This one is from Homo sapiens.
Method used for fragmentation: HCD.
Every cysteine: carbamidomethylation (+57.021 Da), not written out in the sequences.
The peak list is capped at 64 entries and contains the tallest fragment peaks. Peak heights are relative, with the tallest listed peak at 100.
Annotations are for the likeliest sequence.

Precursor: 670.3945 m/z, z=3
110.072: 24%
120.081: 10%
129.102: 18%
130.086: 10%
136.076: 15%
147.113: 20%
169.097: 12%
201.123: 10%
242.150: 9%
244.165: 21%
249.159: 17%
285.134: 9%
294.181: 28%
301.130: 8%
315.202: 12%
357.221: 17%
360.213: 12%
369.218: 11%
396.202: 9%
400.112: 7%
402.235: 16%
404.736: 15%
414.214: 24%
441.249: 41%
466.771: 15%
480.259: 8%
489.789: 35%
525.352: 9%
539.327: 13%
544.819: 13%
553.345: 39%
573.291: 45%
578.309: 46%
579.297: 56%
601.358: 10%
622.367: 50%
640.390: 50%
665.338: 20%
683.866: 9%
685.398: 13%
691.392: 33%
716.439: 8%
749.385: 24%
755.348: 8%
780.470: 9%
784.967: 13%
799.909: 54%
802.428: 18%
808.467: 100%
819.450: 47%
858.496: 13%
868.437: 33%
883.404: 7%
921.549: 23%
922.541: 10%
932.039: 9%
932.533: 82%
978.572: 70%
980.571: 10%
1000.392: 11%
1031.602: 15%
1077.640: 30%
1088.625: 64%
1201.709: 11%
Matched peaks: 147.113 = y1; 294.181 = y2; 441.249 = y3; 578.309 = y4; 691.392 = y5; 819.450 = y6; 932.533 = y7; 466.771 = y7^2; 1031.602 = y8; 1088.625 = y9; 544.819 = y9^2; 1201.709 = y10; 601.358 = y10^2; 685.398 = y12^2; 357.221 = b3; 553.345 = b5; 369.218 = b7^2; 808.467 = b8; 404.736 = b8^2; 921.549 = b9; 978.572 = b10; 489.789 = b10^2; 1077.640 = b11; 539.327 = b11^2; 716.439 = b14^2; 784.967 = b15^2; 858.496 = b16^2; 932.039 = b17^2; 129.102 = y1-H2O; 130.086 = y1-NH3; 802.428 = y6-NH3; 622.367 = b6-H2O; 360.213 = b7-H2O^2; 525.352 = a5; 780.470 = a8; 169.097 = internal PA; 201.123 = internal LS; 242.150 = internal LQ; 285.134 = internal HF; 110.072 = imm H; 120.081 = imm F
Peptide: RLSPVSPALGVLQLHFFK
Conf.: 99%
Mods: none
Molecular formula: C96H153N25O22
Theoretical neutral mass: 2008.1622 Da
Explained intensity: 69%
From protein: tRNA wybutosine-synthesizing protein 4 (LCMT2, O60294)
Residues: 436-453
Protein's organism: Homo sapiens
Precursor neutral mass: 2008.162 Da
Stretches of unproven order: R1-S3, P4-V5